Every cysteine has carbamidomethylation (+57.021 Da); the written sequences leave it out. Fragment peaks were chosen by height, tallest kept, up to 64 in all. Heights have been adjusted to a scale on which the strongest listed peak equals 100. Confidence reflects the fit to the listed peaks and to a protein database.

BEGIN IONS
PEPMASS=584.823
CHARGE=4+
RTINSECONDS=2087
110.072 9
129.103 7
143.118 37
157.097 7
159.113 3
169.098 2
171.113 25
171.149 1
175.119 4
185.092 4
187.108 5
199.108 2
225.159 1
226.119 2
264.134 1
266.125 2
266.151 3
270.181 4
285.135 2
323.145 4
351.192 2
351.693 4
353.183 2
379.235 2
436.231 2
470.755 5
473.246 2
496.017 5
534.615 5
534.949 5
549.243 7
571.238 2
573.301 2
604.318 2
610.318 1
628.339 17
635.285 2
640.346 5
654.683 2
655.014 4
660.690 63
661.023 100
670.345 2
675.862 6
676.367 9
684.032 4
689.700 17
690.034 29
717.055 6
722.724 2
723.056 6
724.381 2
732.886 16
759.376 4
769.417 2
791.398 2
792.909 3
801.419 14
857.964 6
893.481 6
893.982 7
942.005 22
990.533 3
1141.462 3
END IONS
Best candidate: AVVSPPALHNALPQQPSRPSNR (0.90)
PTMs: none; Bond coverage: 12 of 21; Protein match: Bromodomain-containing protein 4 (BRD4, O60885); Location: 855-876; Organism: Homo sapiens; Order not fixed by the main ion series: A1-V2, L12-R18, P19-N21
Explained peaks: imm H at 110.072 | a2 at 143.118 | internal-SP-28 at 157.097 | internal-VS-28 at 159.113 | internal-PA at 169.098 | b2 at 171.113 | y1 at 175.119 | internal-SP at 185.092 | internal-VS at 187.108 | internal-PQ at 226.119 | internal-PPA at 266.151 | b3 at 270.181 | internal-HNA at 323.145 | internal-SPPA at 353.183 | internal-PPAL at 379.235 | internal-ALHN at 436.231 | y4 at 473.246 | y14^3 at 534.615 | y14^3 iso1 at 534.949 | internal-PALHNA at 604.318 | y17^3 at 628.339 | y11^2 at 640.346 | y18^3 at 660.690 | y18^3 iso1 at 661.023 | y12^2 at 675.862 | y12^2 iso1 at 676.367 | y19^3 at 689.700 | y19^3 iso1 at 690.034 | y20^3 at 722.724 | y13-17^2 at 724.381 | y13^2 at 732.886 | y14-17^2 at 792.909 | y14^2 at 801.419 | y15^2 at 857.964 | y16^2 at 893.481 | y16^2 iso1 at 893.982 | y17^2 at 942.005 | y18^2 at 990.533

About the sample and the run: The sample derives from Homo sapiens. Ion dissociation was performed by HCD.